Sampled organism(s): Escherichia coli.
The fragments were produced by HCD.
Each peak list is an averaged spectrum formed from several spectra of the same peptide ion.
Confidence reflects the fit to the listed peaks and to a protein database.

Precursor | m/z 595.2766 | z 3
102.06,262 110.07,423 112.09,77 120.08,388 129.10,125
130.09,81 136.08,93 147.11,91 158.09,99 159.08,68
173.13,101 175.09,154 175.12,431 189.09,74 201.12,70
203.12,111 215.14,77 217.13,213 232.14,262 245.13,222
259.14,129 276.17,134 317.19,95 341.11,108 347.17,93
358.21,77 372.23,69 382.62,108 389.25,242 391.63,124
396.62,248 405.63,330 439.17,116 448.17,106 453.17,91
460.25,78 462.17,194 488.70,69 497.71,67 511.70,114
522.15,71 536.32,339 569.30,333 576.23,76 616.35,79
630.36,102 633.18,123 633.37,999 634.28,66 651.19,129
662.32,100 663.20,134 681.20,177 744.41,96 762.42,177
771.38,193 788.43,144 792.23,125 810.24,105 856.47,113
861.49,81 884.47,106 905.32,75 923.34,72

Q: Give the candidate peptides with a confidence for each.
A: ESAEPEELVEPFLTR with a potassium ion in place of a proton (+37.956 Da); the site is not settled
Reliability: very high
Also possible: none

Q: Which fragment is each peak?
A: a1 = 102.06, immonium R-NH3 = 112.09, immonium F = 120.08, y1-NH3 = 158.09, int(SA) = 159.08, y1 = 175.12, a2 = 189.09, int(LT) = 215.14, int(PF-CO) = 217.13, int(PF) = 245.13, y2-NH3 = 259.14, y2 = 276.17, y5(2+) = 317.19, int(PFL) = 358.21, y3-NH3 = 372.23, y3 = 389.25, y4 = 536.32, y5-NH3 = 616.35, y5 = 633.37, b6-H2O = 663.20, y6-H2O = 744.41, y6 = 762.42, b8-H2O = 905.32, b8 = 923.34

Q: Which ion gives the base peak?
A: m/z 633.37 corresponds to y5, i.e. the last 5 residues (PFLTR), charge 1+.

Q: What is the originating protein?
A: Exoribonuclease 2 (rnb, P30850), residues 71 to 85.

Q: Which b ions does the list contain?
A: b8.

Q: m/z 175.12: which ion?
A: Identity of m/z 175.12: y1 - the last residue (R), charge 1+.